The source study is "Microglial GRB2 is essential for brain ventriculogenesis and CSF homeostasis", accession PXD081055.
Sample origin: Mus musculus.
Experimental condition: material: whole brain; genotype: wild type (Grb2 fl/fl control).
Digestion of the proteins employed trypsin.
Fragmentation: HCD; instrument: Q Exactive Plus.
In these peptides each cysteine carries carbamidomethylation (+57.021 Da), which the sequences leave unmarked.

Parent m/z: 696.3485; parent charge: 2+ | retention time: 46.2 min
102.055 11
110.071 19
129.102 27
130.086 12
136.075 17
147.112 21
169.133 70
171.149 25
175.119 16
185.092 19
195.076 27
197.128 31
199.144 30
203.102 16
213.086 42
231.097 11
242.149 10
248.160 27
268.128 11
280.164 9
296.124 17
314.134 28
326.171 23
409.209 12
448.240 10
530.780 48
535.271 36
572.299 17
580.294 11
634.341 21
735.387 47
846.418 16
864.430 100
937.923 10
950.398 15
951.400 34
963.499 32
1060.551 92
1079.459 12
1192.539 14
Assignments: a1 at 102.055, y1-18 at 129.102, y1-17 at 130.086, y1 at 147.112, int(PV-28) at 169.133, int(PV) at 197.128, a2 at 203.102, b2-18 at 213.086, b2 at 231.097, y2 at 248.160, b3-18 at 314.134, int(PVE) at 326.171, y4 at 448.240, y10^2 at 530.780, y5 at 535.271, y11-18^2 at 572.299, y6 at 634.341, y7 at 735.387, y8-18 at 846.418, y8 at 864.430, y9 at 963.499, y10 at 1060.551
Best candidate: ETTPVETVSAETK
Probability: 99%
Runners-up: nothing close
Calculated mass: 1390.6828 Da | Matched intensity: 71% | Backbone bonds with an ion: 10 of 12 | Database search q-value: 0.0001 | Protein's organism: Mus musculus | Stretches of unproven order: E1-T2, A10-E11